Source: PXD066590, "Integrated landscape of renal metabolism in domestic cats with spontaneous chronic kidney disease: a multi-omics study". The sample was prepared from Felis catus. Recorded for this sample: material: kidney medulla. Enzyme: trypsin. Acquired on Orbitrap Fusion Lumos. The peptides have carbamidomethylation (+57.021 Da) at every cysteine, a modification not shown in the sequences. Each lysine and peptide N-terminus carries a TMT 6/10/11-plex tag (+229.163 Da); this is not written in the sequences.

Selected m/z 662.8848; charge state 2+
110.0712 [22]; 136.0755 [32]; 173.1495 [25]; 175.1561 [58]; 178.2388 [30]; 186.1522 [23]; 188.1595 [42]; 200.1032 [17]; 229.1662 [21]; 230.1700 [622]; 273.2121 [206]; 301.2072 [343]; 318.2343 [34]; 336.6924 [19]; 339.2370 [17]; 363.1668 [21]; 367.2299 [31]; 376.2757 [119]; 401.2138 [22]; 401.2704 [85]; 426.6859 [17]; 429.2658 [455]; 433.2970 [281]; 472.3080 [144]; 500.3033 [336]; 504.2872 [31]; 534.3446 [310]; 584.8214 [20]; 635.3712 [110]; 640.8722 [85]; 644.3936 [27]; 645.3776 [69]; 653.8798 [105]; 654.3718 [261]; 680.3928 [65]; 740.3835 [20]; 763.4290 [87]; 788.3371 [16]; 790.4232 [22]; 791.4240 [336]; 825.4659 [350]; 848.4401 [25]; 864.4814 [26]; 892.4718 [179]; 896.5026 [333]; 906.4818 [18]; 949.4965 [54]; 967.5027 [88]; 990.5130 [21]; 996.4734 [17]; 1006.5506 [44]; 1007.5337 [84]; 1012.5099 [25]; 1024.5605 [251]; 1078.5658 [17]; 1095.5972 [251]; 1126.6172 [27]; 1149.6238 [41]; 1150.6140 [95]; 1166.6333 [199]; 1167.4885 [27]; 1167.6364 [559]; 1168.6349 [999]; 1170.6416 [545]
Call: AQAYQTGK - 99%
Modifications: only the fixed ones
Theoretical neutral mass: 1323.7552 Da
Bond coverage: 6 of 7
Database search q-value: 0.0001
Protein: Histidine kinase/HSP90-like ATPase domain-containing protein (HSP90B1, A0ABI7Y6C6)
Species: Felis catus
Stretches of unproven order: Y4-Q5
Fragment annotation:
110.0712 [22] "unassigned"; 136.0755 [32] "Imm-Y"; 173.1495 [25] "unassigned"; 175.1561 [58] "unassigned"; 178.2388 [30] "unassigned"; 186.1522 [23] "unassigned"; 188.1595 [42] "unassigned"; 200.1032 [17] "internal QA"; 229.1662 [21] "unassigned"; 230.1700 [622] "tag ion"; 273.2121 [206] "a1"; 301.2072 [343] "b1"; 318.2343 [34] "unassigned"; 336.6924 [19] "unassigned"; 339.2370 [17] "unassigned"; 363.1668 [21] "internal QAY"; 367.2299 [31] "unassigned"; 376.2757 [119] "y1"; 401.2138 [22] "unassigned"; 401.2704 [85] "a2"; 426.6859 [17] "unassigned"; 429.2658 [455] "b2"; 433.2970 [281] "y2"; 472.3080 [144] "a3"; 500.3033 [336] "b3"; 504.2872 [31] "unassigned"; 534.3446 [310] "y3"; 584.8214 [20] "unassigned"; 635.3712 [110] "unassigned"; 640.8722 [85] "unassigned"; 644.3936 [27] "y4-H2O"; 645.3776 [69] "y4-NH3"; 653.8798 [105] "precursor-H2O(2+)"; 654.3718 [261] "precursor-NH3(2+)"; 680.3928 [65] "unassigned"; 740.3835 [20] "unassigned"; 763.4290 [87] "a5"; 788.3371 [16] "unassigned"; 790.4232 [22] "unassigned"; 791.4240 [336] "b5"; 825.4659 [350] "y5"; 848.4401 [25] "unassigned"; 864.4814 [26] "a6"; 892.4718 [179] "b6"; 896.5026 [333] "y6"; 906.4818 [18] "unassigned"; 949.4965 [54] "b7"; 967.5027 [88] "unassigned"; 990.5130 [21] "unassigned"; 996.4734 [17] "unassigned"; 1006.5506 [44] "y7-H2O"; 1007.5337 [84] "y7-NH3"; 1012.5099 [25] "unassigned"; 1024.5605 [251] "y7"; 1078.5658 [17] "unassigned"; 1095.5972 [251] "unassigned"; 1126.6172 [27] "unassigned"; 1149.6238 [41] "unassigned"; 1150.6140 [95] "unassigned"; 1166.6333 [199] "unassigned"; 1167.4885 [27] "unassigned"; 1167.6364 [559] "unassigned"; 1168.6349 [999] "unassigned"; 1170.6416 [545] "unassigned"